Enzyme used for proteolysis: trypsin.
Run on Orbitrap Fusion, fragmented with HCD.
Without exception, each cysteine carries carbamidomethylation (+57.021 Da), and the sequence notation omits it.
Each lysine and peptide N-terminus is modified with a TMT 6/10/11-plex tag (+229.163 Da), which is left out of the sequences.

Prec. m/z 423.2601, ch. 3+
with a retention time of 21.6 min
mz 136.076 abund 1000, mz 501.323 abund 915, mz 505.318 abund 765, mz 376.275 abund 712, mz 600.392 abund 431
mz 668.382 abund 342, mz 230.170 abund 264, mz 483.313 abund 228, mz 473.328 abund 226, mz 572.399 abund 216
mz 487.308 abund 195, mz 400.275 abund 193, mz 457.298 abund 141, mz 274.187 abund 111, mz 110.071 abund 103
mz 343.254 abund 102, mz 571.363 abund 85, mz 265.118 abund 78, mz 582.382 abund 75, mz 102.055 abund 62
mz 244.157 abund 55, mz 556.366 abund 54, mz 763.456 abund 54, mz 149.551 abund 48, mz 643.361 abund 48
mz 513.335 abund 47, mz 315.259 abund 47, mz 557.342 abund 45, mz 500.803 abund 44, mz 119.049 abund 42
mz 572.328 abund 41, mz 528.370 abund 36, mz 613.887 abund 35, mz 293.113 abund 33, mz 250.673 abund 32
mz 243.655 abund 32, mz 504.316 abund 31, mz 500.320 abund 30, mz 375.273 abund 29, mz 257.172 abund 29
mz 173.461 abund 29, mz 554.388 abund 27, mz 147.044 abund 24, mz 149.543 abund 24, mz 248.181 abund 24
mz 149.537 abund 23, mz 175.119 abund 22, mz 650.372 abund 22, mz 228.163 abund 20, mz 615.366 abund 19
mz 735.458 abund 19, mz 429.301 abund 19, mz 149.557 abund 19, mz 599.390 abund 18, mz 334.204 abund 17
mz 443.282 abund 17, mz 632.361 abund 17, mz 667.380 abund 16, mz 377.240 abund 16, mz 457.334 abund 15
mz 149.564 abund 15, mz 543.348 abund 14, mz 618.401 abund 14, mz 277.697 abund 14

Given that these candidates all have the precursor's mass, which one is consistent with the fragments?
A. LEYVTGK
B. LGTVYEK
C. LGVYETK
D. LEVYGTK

B, LGTVYEK. Looking at matched b and y ions, we get 2 for A, 8 for B, 3 for C and 3 for D.

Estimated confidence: very high
Explained peaks:
376.275  y1
505.318  y2
668.382  y3
343.254  b1
400.275  b2
501.323  b3
600.392  b4
763.456  b5
487.308  y2-H2O
244.157  y2-H2O^2
650.372  y3-H2O
483.313  b3-H2O
582.382  b4-H2O
315.259  a1
473.328  a3
572.399  a4
735.458  a5
265.118  YE-CO internal
293.113  YE internal
102.055  imm. E
136.076  imm. Y
230.170  cleaved tag